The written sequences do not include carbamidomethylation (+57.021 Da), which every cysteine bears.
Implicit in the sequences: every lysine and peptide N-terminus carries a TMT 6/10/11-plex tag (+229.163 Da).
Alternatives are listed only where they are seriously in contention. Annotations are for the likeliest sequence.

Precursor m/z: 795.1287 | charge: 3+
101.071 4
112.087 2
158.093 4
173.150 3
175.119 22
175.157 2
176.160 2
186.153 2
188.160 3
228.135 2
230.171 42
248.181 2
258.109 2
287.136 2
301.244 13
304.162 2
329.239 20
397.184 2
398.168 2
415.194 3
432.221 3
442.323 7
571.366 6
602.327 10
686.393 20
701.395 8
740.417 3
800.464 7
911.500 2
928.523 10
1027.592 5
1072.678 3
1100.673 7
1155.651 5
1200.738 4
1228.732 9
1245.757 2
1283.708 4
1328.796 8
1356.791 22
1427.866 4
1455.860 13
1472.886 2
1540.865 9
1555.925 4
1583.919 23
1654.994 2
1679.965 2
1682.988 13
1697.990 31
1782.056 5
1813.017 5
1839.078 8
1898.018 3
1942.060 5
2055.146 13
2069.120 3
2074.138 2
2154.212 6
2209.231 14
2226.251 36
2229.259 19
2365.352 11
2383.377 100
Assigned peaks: {"y1 +R": 175.119, "y2 +E": 304.162, "y3 +Q": 432.221, "y5 +GL": 602.327, "y6 +V": 701.395, "y7 +V": 800.464, "y8 +Q": 928.523, "y9 +V": 1027.592, "y10 +Q": 1155.651, "y11 +Q": 1283.708, "y13 +GK": 1697.990, "y14 +D": 1813.017, "y15 +E": 1942.060, "y16 +L": 2055.146, "b1 +V": 329.239, "b2 +L": 442.323, "b3 +E": 571.366, "b4 +D": 686.393, "b6 +GK": 1100.673, "b7 +Q": 1228.732, "b8 +Q": 1356.791, "b9 +V": 1455.860, "b10 +Q": 1583.919, "b11 +V": 1682.988, "b12 +V": 1782.056, "b13 +G": 1839.078, "y1-17": 158.093, "y2-17": 287.136, "y3-17": 415.194, "y8-17": 911.500, "y13-18": 1679.965, "a1": 301.244, "a6": 1072.678, "a7": 1200.738, "a8": 1328.796, "a9": 1427.866, "a10": 1555.925, "a11": 1654.994, "parent": 2383.377, "internal QV": 228.135, "internal QE": 258.109, "immonium Q": 101.071, "immonium R-17": 112.087, "cleaved tag": 230.171}
Putative peptide: VLEDGKQQVQVVGLQER
How sure: firm, 99%
Could also be: none found
PTMs: only the fixed ones
Chemical formula: C98[13C]8H181N27[15N]2O32
Monoisotopic mass: 2382.3637 Da
Mass error: +0.3 ppm
Taxon: Homo sapiens
Neutral mass: 2382.364 Da
Stretches of unproven order: G5-K6

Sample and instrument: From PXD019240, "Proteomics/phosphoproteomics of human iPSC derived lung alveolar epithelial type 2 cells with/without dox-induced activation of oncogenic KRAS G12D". Sample species: Homo sapiens. The sample: strain: iPSC line with NKX2-1 GFP and SFTPC tdTomato reporters; material: iPSC-derived alveolar epithelial type 2 cells; genotype: doxycycline-inducible KRAS G12D in AAVS1; extract: whole proteome; tmt mix: doxycycline vs vehicle. Proteins were cut into peptides with trypsin. The experiment used Q Exactive HF-X as its mass spectrometer. Processing: isotope clusters collapsed and converted to charge 1; other peaks left as measured.